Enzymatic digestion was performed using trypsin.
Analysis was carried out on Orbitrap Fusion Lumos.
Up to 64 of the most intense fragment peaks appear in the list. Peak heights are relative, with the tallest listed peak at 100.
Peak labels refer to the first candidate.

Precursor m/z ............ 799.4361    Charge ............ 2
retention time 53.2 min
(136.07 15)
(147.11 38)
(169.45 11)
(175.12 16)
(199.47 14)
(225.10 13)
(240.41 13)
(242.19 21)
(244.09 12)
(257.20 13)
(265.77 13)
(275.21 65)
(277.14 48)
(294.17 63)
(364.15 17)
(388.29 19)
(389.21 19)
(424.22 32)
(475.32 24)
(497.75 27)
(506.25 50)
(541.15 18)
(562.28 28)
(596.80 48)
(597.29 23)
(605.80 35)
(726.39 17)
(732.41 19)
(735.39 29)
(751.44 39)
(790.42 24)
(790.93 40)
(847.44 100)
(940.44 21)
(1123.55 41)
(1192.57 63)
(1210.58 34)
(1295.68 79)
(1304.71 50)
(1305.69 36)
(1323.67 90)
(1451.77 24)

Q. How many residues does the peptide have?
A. Peptide length = 13 residues.

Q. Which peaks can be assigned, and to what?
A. y1 = 147.11; int LK = 242.19; y2-H2O = 257.20; y2 = 275.21; b2-NH3 = 277.14; b2 = 294.17; int FES = 364.15; y3 = 388.29; b7^2 = 424.22; y4 = 475.32; b8^2 = 497.75; b4 = 506.25; b9^2 = 562.28; b10-H2O^2 = 596.80; b10-NH3^2 = 597.29; b10^2 = 605.80; b12^2 = 726.39; b6 = 732.41; y6 = 751.44; precursor-H2O^2 = 790.42; precursor-NH3^2 = 790.93; b7 = 847.44; b9 = 1123.55; b10-H2O = 1192.57; b10 = 1210.58; a11 = 1295.68; y11 = 1304.71; b11 = 1323.67; b12 = 1451.77

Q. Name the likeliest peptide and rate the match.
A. HRPDLLDFESLKK [99%]

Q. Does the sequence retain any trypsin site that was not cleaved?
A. 1 altogether: after K12.

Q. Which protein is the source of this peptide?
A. Spectrin beta chain, non-erythrocytic 2 (SPTBN2, O15020), residues 218 to 230.